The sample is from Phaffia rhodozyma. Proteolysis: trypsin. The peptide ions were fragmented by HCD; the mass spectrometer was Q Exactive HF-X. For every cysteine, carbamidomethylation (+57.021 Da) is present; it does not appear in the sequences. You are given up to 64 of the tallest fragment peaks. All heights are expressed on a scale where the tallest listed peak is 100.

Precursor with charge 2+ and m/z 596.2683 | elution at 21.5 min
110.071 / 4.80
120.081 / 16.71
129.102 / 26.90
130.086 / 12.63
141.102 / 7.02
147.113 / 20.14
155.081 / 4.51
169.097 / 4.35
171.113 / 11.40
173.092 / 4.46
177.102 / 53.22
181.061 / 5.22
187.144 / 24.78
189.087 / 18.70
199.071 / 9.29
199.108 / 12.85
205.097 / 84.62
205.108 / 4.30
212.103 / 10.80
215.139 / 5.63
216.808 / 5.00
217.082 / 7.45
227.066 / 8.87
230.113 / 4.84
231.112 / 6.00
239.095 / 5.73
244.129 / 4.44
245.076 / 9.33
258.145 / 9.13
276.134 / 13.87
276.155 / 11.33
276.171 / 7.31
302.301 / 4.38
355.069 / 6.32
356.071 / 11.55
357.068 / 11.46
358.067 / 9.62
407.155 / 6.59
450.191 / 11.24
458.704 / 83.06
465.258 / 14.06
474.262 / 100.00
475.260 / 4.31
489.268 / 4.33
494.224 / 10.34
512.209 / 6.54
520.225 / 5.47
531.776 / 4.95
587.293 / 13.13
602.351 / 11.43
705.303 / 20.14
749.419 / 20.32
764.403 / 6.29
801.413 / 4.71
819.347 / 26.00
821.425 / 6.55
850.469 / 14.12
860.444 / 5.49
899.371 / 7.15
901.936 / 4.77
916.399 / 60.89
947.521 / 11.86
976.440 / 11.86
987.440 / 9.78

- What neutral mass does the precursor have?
  It is 1190.522 Da, since (m/z − 1.00728) × 2 gives that value.

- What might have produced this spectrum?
  - GFAPNGQDEEK - 0.99

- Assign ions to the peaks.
  205.097 (b2), 458.704 (y8++), 916.399 (y8), 177.102 (a2), 129.102 (y1-H2O), 819.347 (y7), 147.113 (y1), 705.303 (y6), 120.081 (imm F), 276.134 (b3), 130.086 (y1-NH3), 276.155 (y2), 450.191 (y8-NH3++), 212.103 (internal PN), 494.224 (y9++), 987.440 (y9), 245.076 (internal DE), 258.145 (y2-H2O), 227.066 (internal DE-H2O), 217.082 (internal DE-CO), 141.102 (internal AP-CO), 512.209 (internal PNGQD), 520.225 (y4), 169.097 (internal AP)

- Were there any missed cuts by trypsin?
  No missed cleavages.

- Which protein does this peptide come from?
  ER membrane protein complex subunit 1 (A0A0F7SGE8), residues 233 to 243.